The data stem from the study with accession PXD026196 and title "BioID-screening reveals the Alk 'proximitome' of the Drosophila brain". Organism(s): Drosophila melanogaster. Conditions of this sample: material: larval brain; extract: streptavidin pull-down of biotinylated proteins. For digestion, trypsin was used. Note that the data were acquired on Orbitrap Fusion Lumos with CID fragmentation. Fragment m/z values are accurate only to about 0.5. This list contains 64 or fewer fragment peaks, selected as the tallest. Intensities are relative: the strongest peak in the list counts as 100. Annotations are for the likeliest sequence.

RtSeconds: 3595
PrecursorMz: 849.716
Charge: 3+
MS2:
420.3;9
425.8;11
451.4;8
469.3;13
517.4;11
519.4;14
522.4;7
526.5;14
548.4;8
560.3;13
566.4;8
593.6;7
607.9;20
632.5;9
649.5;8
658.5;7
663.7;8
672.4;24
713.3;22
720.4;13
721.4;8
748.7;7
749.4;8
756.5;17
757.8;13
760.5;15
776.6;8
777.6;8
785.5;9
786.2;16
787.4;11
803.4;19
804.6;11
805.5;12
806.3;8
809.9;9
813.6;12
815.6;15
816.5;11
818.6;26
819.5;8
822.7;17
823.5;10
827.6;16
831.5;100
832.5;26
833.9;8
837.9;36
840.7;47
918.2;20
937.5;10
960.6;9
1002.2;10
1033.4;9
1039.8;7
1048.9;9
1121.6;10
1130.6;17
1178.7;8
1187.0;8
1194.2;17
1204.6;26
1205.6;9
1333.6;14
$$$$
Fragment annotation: {"y6": 803.4, "y8": 1033.4, "y10": 1204.6, "y11": 1333.6, "b2": 566.4, "b3": 713.3, "b4++": 425.8, "b5++": 469.3, "b6++": 526.5, "b7++": 607.9, "b8++": 672.4, "b10++": 757.8, "b11++": 815.6, "b14++": 1002.2, "b16++": 1130.6, "b17++": 1187.0, "y11-H2O++": 658.5, "b2-H2O": 548.4, "b16-H2O++": 1121.6, "y8++ or b6-H2O++": 517.4, "y14-H2O++ or y14-NH3++": 840.7, "y15++ or y7": 918.2, "b5 or b13++": 937.5, "y10 isotope": 1205.6}
Sequence: (tmtpro)-NFFHSNYEGNDDEEQEIR (confident)
Monoisotopic mass: 2546.1271 Da; Backbone bonds with an ion: 13 of 17; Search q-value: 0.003; Species: Drosophila melanogaster; Observed mass: 2546.126 Da; Order not shown by the fragments: N1-F2, G9-N10, Q15-E16